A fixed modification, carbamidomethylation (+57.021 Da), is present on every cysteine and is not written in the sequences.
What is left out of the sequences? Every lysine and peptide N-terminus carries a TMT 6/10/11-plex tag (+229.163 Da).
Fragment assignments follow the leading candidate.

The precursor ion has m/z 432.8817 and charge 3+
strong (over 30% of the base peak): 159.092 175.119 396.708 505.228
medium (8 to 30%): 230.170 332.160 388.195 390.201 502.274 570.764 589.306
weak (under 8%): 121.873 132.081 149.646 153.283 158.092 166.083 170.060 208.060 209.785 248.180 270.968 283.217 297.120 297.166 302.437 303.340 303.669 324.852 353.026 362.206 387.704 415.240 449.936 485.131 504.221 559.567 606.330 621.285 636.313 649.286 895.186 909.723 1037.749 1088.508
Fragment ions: y1-NH3 at 158.092, immonium W at 159.092, y1 at 175.119, intact tag at 230.170, y5++ at 303.669, a1 at 362.206, y6-H2O++ at 387.704, y6-NH3++ at 388.195, b1 at 390.201, y6++ at 396.708, y3-NH3 at 415.240, y4-NH3 at 502.274, b2 at 505.228, y5-NH3 at 589.306, y5 at 606.330
Putative peptide: CDWSSTRR
Conf.: fairly confident, 95%
PTMs: only the fixed ones
Formula: C50[13C]4H86N17[15N]O17S
Explained intensity: 70%
Backbone bonds with an ion: 4 of 7
Protein: Integrin alpha-V (ITGAV, P06756)
Protein's organism: Homo sapiens
Measured neutral mass: 1295.623 Da
Residues the ladder does not order: S4-R7

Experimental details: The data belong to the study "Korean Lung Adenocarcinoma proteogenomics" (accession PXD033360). This sample is of Homo sapiens origin. Recorded for this sample: material: lung tissue; clinical group: never-smoker lung adenocarcinoma without EGFR or ALK alteration; extract: tryptic peptides, high-pH reversed-phase fraction, global proteome; fraction: 12. Protein digestion was performed with trypsin. These are HCD spectra acquired on Q Exactive.